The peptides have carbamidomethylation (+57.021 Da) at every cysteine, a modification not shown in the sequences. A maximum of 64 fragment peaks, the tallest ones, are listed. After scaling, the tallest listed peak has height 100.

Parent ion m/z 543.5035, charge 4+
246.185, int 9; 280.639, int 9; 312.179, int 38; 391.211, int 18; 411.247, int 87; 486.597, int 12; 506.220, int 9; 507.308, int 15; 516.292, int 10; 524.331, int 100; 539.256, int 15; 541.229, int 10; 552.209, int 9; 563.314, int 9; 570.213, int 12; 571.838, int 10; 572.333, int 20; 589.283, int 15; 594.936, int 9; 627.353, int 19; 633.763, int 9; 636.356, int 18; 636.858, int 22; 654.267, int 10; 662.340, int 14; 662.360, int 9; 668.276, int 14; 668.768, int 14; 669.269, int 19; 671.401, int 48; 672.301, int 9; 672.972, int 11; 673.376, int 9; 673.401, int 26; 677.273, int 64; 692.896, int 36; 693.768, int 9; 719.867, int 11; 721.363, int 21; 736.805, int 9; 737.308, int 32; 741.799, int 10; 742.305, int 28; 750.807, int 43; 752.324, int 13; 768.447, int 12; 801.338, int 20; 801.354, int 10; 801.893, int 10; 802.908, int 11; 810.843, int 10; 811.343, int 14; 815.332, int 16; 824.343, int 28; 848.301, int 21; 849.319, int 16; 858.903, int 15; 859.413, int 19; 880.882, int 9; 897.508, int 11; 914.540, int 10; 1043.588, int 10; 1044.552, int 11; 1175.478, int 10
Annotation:
ion	m/z
y2	312.179
y3	411.247
y4	524.331
y5	671.401
y10 2+	662.360
y11 2+	719.867
b5	570.213
b7	848.301
b10 2+	633.763
b11 2+	677.273
b12 2+	750.807
b13 2+	824.343
b14 2+	880.882
y4-NH3	507.308
b5-H2O	552.209
b12-H2O 2+	741.799
b13-H2O 2+	815.332
int RFS	391.211
Putative peptide: HTSEDYDDRFSFFLVHR, firm, 99%
PTMs: none; Formula: C98H135N27O30; Mass error: -0.9 ppm; Share of listed intensity explained: 45%; Cleavages seen: 9 of 16; Protein: Uncharacterized protein (BJG266_LOCUS19505, A0A814LN20); Position in protein: 279-295; Precursor neutral mass: 2169.985 Da

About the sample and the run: Sample species: Adineta vaga. Sample conditions: material: whole animal soluble protein extract. Digestion protease: trypsin. These spectra were measured on timsTOF Pro.